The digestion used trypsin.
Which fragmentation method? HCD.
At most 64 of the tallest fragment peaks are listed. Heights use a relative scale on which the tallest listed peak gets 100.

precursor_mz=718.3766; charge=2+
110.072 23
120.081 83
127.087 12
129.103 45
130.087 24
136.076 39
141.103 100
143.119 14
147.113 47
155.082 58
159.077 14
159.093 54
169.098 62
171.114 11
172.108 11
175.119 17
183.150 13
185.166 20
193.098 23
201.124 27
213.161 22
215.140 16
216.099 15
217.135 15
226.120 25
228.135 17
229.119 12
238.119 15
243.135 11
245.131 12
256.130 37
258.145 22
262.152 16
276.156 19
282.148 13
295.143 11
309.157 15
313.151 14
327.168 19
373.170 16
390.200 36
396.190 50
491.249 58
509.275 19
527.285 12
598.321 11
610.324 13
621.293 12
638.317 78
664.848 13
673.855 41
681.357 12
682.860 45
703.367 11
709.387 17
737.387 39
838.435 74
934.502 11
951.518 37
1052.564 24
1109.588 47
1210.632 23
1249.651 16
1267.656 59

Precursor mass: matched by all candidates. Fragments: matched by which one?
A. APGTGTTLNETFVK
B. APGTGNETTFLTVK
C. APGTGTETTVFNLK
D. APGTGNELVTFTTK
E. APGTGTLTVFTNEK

Choice E (APGTGTLTVFTNEK). Tally of matched b and y ions: 11 for A, 9 for B, 10 for C, 9 for D and 17 for E.

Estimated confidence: very strong, 99%
Peaks accounted for:
141.103 a2
120.081 immonium F
638.317 y5
838.435 y7
169.098 b2
1267.656 y12
491.249 y4
155.082 internal PG
1109.588 y10
147.113 y1
682.860 y13^2
129.103 y1-H2O
673.855 y13-H2O^2
737.387 y6
951.518 y8
256.130 internal PGT
390.200 y3
201.124 internal TV
226.120 b3
130.087 y1-NH3
1052.564 y9
1210.632 y11
258.145 y2-H2O
327.168 b4
276.156 y2
1249.651 y12-H2O
215.140 internal TL
373.170 y3-NH3
309.157 b4-H2O
216.099 internal TN
238.119 internal PGT-H2O
313.151 internal PGTG
159.077 internal GT
127.087 internal PG-CO
527.285 internal PGTGTL
621.293 y5-NH3
681.357 b8-H2O
598.321 b7